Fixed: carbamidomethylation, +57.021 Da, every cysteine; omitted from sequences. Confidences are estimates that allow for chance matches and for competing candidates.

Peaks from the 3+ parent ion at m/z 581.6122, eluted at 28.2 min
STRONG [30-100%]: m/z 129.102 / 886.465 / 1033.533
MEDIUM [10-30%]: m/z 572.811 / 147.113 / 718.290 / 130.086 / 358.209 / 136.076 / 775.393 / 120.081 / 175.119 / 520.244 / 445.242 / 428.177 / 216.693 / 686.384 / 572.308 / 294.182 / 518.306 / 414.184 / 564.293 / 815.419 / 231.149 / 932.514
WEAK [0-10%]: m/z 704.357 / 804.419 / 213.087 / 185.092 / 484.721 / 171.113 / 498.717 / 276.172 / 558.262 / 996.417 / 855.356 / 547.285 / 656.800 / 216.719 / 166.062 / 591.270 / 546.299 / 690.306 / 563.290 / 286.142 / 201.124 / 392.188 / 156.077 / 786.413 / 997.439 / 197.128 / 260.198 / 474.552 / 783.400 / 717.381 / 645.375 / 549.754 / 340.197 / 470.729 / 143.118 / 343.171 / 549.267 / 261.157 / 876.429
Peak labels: y1+ +K 147.113; y2+ +F 294.182; y4+ +CH 591.270; y5+ +I 704.357; y6+ +A 775.393; b3+ +RAD 343.171; b5+ +QS 558.262; b6+ +C 718.290; b7+ +H 855.356; b7++ 428.177; b8++ +L 484.721; b9++ +A 520.244; b11++ +IC 656.800; y1-H2O+ 129.102; y1-NH3+ 130.086; F immonium 120.081
Shortlist:
* RADQSCHLAICHFK (prob. 0.99)
Mods: only the fixed ones; Elemental formula: C73H115N25O21S2; Explained intensity: 37%; Cleavages seen: 10 of 13; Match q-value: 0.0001; Protein: Interferon induced protein with tetratricopeptide repeats 1B like 2 (Ifit1bl2, Q3U687); Precursor neutral mass: 1741.815 Da; Order not fixed by the main ion series: R1-D3, Q4-S5
Another precursor seems to contribute: KFAELQSPNK, 2+, precursor 581.32. Ions: y2+ 261.157; b2+ 276.172; y3+ 358.209; y4+ 445.242; y6+ 686.384; y8+ 886.465; y9+ 1033.533

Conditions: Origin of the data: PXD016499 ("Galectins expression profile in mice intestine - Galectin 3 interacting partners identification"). Derived from Mus musculus. Protease used: trypsin. Precursors were fragmented using HCD.